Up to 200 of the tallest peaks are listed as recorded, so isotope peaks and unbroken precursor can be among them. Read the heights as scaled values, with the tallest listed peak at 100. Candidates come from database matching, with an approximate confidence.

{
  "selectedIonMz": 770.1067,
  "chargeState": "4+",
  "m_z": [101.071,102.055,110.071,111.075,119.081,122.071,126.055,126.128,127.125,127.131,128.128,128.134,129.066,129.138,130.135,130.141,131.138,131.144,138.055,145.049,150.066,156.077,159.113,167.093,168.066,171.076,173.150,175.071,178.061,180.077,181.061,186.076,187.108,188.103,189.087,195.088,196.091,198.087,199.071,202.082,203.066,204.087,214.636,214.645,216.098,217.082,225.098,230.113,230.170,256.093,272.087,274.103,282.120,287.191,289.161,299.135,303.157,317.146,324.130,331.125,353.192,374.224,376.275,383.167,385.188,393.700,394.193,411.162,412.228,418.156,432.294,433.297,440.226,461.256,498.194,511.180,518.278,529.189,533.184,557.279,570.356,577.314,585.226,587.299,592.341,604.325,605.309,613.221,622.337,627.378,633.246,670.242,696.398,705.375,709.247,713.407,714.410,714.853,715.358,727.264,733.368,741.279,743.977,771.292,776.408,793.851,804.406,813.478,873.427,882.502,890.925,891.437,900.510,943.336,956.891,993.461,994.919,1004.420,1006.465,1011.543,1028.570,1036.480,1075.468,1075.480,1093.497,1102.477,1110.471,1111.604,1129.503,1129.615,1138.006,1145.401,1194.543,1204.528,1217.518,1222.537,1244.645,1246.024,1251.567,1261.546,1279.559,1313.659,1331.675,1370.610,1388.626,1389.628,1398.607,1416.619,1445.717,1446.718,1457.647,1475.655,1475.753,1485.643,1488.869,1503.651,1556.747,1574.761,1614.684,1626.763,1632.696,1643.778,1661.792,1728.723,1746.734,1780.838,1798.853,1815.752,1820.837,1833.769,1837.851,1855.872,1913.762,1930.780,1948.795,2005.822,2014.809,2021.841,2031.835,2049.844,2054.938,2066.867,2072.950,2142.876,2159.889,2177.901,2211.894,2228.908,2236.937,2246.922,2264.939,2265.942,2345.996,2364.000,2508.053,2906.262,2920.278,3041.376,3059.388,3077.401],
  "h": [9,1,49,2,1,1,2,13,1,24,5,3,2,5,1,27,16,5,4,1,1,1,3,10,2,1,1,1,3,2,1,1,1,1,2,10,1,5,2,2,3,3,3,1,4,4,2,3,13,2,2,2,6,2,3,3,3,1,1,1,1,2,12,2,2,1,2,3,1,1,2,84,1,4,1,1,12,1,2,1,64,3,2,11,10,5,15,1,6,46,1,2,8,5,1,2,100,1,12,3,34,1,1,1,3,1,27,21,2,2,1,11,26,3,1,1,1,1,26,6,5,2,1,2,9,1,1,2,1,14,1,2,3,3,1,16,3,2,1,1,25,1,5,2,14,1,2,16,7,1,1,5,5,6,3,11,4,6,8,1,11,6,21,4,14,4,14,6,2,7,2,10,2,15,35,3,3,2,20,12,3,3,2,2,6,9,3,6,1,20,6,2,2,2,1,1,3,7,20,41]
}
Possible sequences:
* [TMT6plex]-GSSGSQASDSEGHSENSDTQSVSGHGK[TMT6plex], probability 0.99
Molecular formula: C115[13C]8H195N37[15N]2O53
Error: +0.2 ppm
Bond coverage: 26 of 26
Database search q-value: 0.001
Protein: Filaggrin (FLG, P20930)
Location: 416-442
Protein's organism: Homo sapiens
Residues the ladder does not order: none
Fragment annotation: 101.071 immonium Q, 102.055 immonium E, 110.071 immonium H, 111.075 immonium H isotope, 126.128 reporter ion, 127.125 reporter ion, 127.131 reporter ion, 128.128 reporter ion, 128.134 reporter ion, 129.138 reporter ion, 130.135 reporter ion, 130.141 reporter ion, 131.138 reporter ion, 131.144 reporter ion, 159.113 int. SV-CO, 167.093 int. GH-CO, 175.071 int. SS, 187.108 int. SV, 188.103 int. SQ-CO, 189.087 int. SE-CO, 195.088 int. GH, 196.091 int. GH isotope, 198.087 int. SQ-H2O, 199.071 int. SE-H2O, 202.082 int. NS, 203.066 int. SD, 216.098 int. SQ, 217.082 int. SE, 225.098 int. HS, 230.113 int. TQ, 230.170 intact tag, 256.093 int. ASD-H2O, 274.103 int. ASD, 282.120 int. GHS, 287.191 b1, 299.135 int. TQS-H2O, 317.146 int. TQS, 324.130 int. EGH, 331.125 int. SEN, 374.224 b2, 376.275 y1, 411.162 int. SEGH, 418.156 int. SENS, 433.297 y2, 461.256 b3, 518.278 b4, 570.356 y3, 577.314 a5, 587.299 b5-H2O, 605.309 b5, 627.378 y4, 696.398 y5-H2O, 705.375 a6, 714.410 y5, 714.853 y12-NH3++, 715.358 b6-H2O, 733.368 b6, 776.408 a7, 804.406 b7, 813.478 y6, 873.427 b8-H2O, 882.502 y7-H2O, 890.925 y15-H2O++, 891.437 b8, 900.510 y7, 1006.465 b9, 1011.543 y8-NH3, 1028.570 y8, 1036.480 y18++, 1075.480 b10-H2O, 1093.497 b10, 1111.604 y9-H2O, 1129.615 y9, 1194.543 a11, 1204.528 b11-H2O, 1217.518 b23-NH3++, 1222.537 b11, 1244.645 y10, 1246.024 b24-NH3++, 1251.567 a12, 1261.546 b12-H2O, 1279.559 b12, 1313.659 y11-H2O, 1331.675 y11, 1388.626 a13, 1389.628 a13 isotope, 1398.607 b13-H2O, 1416.619 b13, 1445.717 y12, 1446.718 y12 isotope, 1475.655 a14, 1485.643 b14-H2O, 1503.651 b14, 1556.747 y13-H2O, 1574.761 y13, 1614.684 b15-H2O, 1632.696 b15, 1643.778 y14-H2O, 1661.792 y14, 1728.723 b16-H2O, 1746.734 b16, 1780.838 y15-H2O, 1798.853 y15, 1815.752 b17-H2O, 1833.769 b17, 1837.851 y16-H2O, 1855.872 y16, 1930.780 b18-H2O, 1948.795 b18, 2021.841 a19, 2031.835 b19-H2O, 2049.844 b19, 2054.938 y18-NH3, 2159.889 b20-H2O, 2177.901 b20, 2236.937 a21, 2246.922 b21-H2O, 2264.939 b21, 2265.942 b21 isotope, 2345.996 b22-H2O, 2364.000 b22, 2508.053 b24, 3077.401 precursor

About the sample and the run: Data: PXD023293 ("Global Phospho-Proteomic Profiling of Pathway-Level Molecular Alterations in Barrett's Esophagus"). The material is from Homo sapiens. Experimental condition: material: esophageal biopsy; multiplexed: Barrett's esophagus, paired adjacent normal and non-Barrett's control biopsies. Cleaved with trypsin. MS instrument: Q Exactive HF-X. Fragment m/z values are singly charged equivalents where a charge could be assigned, and as recorded otherwise.